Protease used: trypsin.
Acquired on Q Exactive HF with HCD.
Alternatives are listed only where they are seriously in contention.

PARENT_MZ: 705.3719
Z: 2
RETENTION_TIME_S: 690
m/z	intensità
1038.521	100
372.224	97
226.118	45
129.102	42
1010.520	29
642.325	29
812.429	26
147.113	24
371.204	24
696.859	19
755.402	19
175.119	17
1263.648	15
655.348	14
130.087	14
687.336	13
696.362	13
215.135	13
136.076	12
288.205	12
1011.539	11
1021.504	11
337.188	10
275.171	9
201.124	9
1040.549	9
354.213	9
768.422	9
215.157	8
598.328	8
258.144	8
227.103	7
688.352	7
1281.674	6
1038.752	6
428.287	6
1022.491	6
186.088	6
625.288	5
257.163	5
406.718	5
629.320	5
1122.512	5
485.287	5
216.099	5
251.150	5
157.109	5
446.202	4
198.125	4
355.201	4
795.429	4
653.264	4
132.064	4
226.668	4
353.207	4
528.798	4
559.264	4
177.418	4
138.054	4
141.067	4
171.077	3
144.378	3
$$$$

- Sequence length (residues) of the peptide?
  It has 13 residues.

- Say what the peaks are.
  y1	147.113
y2	275.171
y3	372.224
y5	598.328
y6	655.348
y7	768.422
b3	371.204
b6	642.325
b7	755.402
b8	812.429
b8^2	406.718
b10	1038.521
b12	1263.648
y1-H2O	129.102
y1-NH3	130.087
y2-H2O	257.163
y2-NH3	258.144
y3-H2O	354.213
y3-NH3	355.201
b6-NH3	625.288
b10-NH3	1021.504
parent-H2O^2	696.362
parent-NH3^2	696.859
internal PQ-CO	198.125
internal PQ	226.118
internal PE	227.103

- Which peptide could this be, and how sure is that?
  1. RVDAAELGPEPQK: 0.99

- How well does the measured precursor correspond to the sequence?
  By calculation the m/z is 705.3728, which means an error of -1.3 ppm.